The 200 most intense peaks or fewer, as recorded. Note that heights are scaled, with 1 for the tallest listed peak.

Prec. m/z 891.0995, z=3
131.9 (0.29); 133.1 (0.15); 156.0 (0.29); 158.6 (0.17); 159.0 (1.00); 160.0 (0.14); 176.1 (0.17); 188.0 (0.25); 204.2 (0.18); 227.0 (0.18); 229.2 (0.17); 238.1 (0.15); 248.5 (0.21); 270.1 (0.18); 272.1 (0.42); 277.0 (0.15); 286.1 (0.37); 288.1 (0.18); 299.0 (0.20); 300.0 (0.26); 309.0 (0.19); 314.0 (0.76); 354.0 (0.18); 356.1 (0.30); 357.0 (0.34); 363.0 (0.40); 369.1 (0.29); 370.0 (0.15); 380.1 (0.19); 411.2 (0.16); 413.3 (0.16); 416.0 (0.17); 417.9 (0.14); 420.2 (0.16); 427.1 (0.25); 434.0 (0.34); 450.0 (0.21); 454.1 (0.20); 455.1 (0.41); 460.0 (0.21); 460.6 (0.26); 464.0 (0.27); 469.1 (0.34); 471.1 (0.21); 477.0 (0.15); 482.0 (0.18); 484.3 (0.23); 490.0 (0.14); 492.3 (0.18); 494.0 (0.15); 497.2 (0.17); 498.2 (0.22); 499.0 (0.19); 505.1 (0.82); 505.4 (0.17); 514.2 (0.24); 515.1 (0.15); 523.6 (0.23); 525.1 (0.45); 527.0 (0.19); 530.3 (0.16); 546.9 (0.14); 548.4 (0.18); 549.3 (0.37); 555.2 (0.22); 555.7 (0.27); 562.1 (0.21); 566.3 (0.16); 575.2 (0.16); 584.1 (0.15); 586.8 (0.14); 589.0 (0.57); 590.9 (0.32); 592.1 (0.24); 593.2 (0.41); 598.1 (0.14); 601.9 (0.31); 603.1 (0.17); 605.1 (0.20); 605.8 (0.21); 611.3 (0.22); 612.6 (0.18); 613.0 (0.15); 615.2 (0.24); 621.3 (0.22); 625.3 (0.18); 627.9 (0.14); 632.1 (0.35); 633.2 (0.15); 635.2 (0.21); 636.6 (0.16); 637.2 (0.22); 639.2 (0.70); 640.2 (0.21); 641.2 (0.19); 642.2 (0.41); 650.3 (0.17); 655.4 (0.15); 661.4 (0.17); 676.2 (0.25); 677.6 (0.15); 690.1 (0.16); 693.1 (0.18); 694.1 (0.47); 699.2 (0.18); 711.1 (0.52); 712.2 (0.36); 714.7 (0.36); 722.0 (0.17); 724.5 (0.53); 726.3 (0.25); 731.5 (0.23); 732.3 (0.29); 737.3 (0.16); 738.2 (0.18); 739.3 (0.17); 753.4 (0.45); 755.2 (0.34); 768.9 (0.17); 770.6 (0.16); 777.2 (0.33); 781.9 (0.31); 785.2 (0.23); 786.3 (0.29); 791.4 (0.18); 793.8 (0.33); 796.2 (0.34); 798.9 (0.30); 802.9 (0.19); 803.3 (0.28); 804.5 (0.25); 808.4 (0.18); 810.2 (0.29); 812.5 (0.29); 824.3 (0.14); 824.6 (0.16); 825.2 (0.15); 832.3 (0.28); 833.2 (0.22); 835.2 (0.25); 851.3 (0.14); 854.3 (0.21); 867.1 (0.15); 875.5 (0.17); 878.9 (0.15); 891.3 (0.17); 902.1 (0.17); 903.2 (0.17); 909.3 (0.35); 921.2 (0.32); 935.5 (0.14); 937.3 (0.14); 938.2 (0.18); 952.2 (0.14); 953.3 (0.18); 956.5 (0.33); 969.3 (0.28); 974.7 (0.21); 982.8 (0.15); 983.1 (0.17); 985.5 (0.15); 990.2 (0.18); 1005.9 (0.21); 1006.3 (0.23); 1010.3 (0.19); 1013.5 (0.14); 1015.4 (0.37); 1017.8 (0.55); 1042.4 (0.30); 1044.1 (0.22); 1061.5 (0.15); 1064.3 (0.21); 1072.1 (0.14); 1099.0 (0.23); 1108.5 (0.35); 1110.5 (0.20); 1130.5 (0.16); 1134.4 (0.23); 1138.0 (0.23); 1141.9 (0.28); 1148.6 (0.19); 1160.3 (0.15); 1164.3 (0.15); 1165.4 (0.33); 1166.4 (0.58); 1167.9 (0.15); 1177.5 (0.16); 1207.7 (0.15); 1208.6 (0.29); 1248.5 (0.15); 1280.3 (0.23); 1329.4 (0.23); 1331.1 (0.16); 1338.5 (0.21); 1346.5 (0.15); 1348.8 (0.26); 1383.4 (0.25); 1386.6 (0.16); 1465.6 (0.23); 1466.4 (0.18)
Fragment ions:
- 156.0: y1+
- 159.0: imm(W)
- 299.0: b3+
- 314.0: y3+
- 427.1: y4+
- 525.1: b5+
- 661.4: y6+
- 732.3: y7+
- 753.4: b7+
- 803.3: y8+
- 824.3: b8+
- 938.2: b9+
- 1005.9: b19++
- 1108.5: b11+
- 1165.4: y11+
- 1207.7: b12+
Proposed peptides:
  IGQPEEVANAVVWLC(cam)SDAASFITGH	confident, 99%
Mods: carbamidomethylation on C15; Error: +0.7 ppm; Neutral mass: 2670.277 Da; Peptide ends: one end was not made by the enzyme

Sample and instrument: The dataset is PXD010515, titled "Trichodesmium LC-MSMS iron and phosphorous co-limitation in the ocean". Origin (species): Trichodesmium erythraeum IMS101. Digest: trypsin. Mass spectrometer used: Orbitrap Fusion. Expect fragment mass errors of up to 0.5 m/z.